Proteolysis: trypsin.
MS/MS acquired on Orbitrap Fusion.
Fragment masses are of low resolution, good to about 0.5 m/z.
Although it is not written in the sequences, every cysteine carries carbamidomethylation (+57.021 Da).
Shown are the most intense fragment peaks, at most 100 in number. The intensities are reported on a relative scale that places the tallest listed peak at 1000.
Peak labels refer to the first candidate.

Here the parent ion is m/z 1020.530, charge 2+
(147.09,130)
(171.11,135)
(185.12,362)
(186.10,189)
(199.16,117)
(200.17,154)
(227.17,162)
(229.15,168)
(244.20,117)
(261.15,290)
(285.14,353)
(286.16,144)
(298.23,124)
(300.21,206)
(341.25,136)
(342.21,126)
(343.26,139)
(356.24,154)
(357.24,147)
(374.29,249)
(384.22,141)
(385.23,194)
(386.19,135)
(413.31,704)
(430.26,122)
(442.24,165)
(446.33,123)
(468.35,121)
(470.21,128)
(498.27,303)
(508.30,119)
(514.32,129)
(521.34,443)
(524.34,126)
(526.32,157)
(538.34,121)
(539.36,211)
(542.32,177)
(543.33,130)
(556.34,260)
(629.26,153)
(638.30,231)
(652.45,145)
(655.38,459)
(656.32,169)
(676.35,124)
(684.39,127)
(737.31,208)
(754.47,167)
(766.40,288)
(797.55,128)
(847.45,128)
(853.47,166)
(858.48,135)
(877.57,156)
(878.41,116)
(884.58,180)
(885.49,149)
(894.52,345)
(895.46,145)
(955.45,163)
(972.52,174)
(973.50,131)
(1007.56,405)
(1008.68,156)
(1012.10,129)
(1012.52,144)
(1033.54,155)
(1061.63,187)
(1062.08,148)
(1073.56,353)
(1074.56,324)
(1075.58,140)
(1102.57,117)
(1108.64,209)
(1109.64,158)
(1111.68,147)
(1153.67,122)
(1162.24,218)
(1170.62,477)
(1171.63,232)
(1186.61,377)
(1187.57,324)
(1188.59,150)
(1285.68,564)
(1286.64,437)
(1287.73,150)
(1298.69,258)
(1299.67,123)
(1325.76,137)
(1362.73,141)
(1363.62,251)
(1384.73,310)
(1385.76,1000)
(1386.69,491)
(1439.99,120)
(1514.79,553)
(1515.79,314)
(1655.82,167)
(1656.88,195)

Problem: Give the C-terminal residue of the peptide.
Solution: Lysine (K)

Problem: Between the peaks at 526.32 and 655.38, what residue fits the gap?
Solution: A difference of 129.06 is observed; it matches glutamate (E), residue mass 129.04.

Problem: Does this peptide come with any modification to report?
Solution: No modifications to list.

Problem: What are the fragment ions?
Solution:
147.09	y(1)
185.12	b(2)
244.20	y(2)-NH3
261.15	y(2)
298.23	b(3)
356.24	y(3)-H2O
374.29	y(3)
385.23	a(4)
413.31	b(4)
508.30	b(5)-H2O
521.34	y(4)
526.32	b(5)
652.45	y(5)
655.38	b(6)
656.32	b(6) isotope
766.40	y(6)
853.47	b(8)-NH3
894.52	y(7)
895.46	y(7) isotope
1007.56	y(8)
1008.68	y(8) isotope
1033.54	b(9)
1170.62	y(9)
1171.63	y(9) isotope
1298.69	y(10)
1299.67	y(10) isotope
1385.76	y(11)
1386.69	y(11) isotope
1514.79	y(12)
1515.79	y(12) isotope

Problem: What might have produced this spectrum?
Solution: IALDIESQYIQNMFLNK
Conf.: 99%
Close rivals: none

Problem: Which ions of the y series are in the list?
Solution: y1, y2, y3, y4, y5, y6, y7, y8, y9, y10, y11 and y12.

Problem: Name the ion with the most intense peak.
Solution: That peak, m/z 1385.76, is y(11): the last 11 residues (SQYIQNMFLNK), charge 1+.

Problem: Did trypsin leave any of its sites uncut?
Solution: None were missed.